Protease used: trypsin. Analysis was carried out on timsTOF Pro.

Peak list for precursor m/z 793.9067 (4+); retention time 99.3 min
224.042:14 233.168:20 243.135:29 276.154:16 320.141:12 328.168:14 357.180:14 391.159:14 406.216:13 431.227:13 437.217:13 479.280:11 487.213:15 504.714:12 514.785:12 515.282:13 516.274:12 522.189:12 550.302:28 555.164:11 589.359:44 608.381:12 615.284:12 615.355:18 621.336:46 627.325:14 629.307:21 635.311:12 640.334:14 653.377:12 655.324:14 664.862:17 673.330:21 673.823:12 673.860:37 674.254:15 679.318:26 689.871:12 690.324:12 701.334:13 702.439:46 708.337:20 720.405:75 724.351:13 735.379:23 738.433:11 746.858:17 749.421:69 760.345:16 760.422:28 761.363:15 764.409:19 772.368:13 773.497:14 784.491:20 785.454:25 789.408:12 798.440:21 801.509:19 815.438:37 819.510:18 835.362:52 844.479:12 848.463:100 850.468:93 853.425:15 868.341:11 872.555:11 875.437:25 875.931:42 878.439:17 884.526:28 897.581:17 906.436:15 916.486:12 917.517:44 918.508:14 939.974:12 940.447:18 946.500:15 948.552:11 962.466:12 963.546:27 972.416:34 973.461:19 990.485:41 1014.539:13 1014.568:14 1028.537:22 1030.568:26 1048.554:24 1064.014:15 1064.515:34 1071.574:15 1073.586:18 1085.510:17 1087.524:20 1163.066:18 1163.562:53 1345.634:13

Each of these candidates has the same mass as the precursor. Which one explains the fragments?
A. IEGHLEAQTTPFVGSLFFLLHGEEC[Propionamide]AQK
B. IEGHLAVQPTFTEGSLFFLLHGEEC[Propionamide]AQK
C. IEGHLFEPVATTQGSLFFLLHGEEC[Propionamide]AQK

IEGHLAVQPTFTEGSLFFLLHGEEC[Propionamide]AQK, option B. Series b and y, matched ions: 11 for A, 17 for B and 10 for C.

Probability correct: 99%
Fragment matches: 848.463 b8 | 720.405 b7 | 835.362 y7 | 621.336 b6 | 875.931 y15²⁺ 13C | 990.485 y17²⁺ | 972.416 y8 | 1064.515 y18²⁺ 13C | 243.135 b2 | 550.302 b5 | 875.437 y15²⁺ | 1028.537 b10-H2O | 673.330 y11²⁺ | 1163.066 y20²⁺ | 1085.510 y9 | 746.858 y12²⁺ | 1064.014 y18²⁺ | 515.282 b10-H2O²⁺ 13C | 1345.634 y11 | 437.217 b4 | 514.785 b10-H2O²⁺ | 939.974 y16²⁺ | 789.408 p-H2O⁴⁺
Probable second peptide in the scan: EFNGQHFILEEAITGDFALVK (3+), giving 391.159 b3 | 749.421 y7 | 850.468 y8 | 963.546 y9